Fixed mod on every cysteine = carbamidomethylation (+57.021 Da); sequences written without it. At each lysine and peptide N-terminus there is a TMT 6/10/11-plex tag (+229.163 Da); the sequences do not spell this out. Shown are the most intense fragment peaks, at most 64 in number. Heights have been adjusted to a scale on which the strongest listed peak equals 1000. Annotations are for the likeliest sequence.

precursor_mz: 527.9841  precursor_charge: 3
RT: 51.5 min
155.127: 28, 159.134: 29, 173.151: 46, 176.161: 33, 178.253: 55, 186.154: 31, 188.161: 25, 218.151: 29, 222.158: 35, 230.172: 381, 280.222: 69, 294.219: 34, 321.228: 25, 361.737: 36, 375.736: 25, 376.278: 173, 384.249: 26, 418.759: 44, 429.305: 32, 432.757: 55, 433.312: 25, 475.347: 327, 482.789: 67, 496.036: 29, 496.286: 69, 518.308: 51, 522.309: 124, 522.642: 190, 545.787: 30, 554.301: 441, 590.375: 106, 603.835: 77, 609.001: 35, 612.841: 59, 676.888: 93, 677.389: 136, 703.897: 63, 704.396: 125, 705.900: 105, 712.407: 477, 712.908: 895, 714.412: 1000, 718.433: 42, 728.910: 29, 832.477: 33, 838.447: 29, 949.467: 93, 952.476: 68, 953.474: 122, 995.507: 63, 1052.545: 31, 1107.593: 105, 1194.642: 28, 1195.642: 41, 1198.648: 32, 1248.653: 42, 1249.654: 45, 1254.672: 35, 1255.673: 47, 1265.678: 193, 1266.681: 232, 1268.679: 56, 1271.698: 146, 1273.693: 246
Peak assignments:
- 230.172: whole tag
- 294.219: b1^2
- 375.736: b2^2
- 376.278: y1
- 432.757: b3^2
- 475.347: y2
- 522.309: prec-NH3^3
- 522.642: prec-NH3^3+i
- 545.787: b5-NH3^2
- 554.301: b5^2
- 590.375: y3
- 603.835: b6^2
- 718.433: y4
- 832.477: y5
- 995.507: y6
- 1107.593: b5
ID: KM[+31.9898]NQDVK [good]
Modifications: dioxidation on M2
Mass error: +8.8 ppm
Share of listed intensity explained: 29%
Cleavages seen: 6 of 6
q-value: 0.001

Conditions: Organism of origin: Desulfitobacterium hafniense DCB-2. Conditions of this sample: strain: DCB-2; material: cells; extract: OFF-Gel peptide fraction; fraction: 11. Digested with trypsin. Instrument: Orbitrap Fusion Lumos, HCD.